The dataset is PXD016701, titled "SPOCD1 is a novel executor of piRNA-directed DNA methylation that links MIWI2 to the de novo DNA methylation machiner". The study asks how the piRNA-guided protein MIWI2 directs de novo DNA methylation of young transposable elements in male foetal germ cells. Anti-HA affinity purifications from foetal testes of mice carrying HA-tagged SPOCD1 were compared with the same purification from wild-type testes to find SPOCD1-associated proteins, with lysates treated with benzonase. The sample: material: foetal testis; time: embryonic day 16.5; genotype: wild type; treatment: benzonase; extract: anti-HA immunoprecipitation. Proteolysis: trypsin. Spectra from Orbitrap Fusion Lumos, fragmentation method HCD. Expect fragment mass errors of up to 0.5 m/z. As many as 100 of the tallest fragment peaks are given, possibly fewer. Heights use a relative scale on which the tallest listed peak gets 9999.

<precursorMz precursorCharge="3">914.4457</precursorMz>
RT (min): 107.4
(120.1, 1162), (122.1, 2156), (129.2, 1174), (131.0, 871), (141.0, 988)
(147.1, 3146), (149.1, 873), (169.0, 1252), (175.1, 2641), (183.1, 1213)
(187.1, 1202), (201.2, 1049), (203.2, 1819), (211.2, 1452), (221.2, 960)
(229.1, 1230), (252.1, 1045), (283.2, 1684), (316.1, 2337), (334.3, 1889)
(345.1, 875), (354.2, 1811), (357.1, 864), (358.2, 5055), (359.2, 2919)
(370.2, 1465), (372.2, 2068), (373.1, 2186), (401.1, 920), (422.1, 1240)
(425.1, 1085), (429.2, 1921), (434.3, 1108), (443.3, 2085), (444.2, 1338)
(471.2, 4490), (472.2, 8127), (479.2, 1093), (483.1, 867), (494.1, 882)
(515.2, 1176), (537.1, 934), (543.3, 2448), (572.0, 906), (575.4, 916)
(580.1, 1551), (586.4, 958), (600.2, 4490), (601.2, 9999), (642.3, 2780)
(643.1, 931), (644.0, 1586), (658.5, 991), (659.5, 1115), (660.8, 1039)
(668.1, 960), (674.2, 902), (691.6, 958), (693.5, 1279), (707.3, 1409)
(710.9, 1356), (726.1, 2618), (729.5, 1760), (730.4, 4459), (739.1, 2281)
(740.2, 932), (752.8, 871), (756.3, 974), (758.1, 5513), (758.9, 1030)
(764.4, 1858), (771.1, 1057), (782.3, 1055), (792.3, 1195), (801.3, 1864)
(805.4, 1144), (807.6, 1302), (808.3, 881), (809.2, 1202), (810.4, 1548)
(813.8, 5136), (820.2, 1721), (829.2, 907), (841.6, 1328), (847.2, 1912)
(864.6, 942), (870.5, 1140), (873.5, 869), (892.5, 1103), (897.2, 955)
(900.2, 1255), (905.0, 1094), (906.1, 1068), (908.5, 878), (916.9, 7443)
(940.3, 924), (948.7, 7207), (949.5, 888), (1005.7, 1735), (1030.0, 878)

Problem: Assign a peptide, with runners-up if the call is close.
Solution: SDTPAM(+15.99)LNPANVPTHLM(+15.99)VLC(+57.02)C(+57.02)VLR
Conf.: 99%

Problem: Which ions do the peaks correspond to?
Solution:
175.1,y1 or a2
203.2,b2
401.1,b4
472.2,b5
601.2,b6-H2O
707.3,y5
758.1,y12(2+)
807.6,y13(2+)
813.8,y21(3+)
820.2,y6
864.6,y14(2+)
900.2,y15(2+)
948.7,y16(2+)
1005.7,y17(2+)

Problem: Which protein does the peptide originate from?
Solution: Constitutive coactivator of PPAR-gamma-like protein 1 (FAM120A, Q6A0A9), residues 695 to 718.

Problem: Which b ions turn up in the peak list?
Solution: b2, b4 and b5.

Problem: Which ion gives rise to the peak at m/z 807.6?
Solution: m/z 807.6, ion y13(2+), the last 13 residues (VPTHLMVLCCVLR), charge 2+.

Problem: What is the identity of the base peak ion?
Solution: The annotation at m/z 601.2 is b6-H2O, which stands for the first 6 residues (SDTPAM), charge 1+ after loss of water.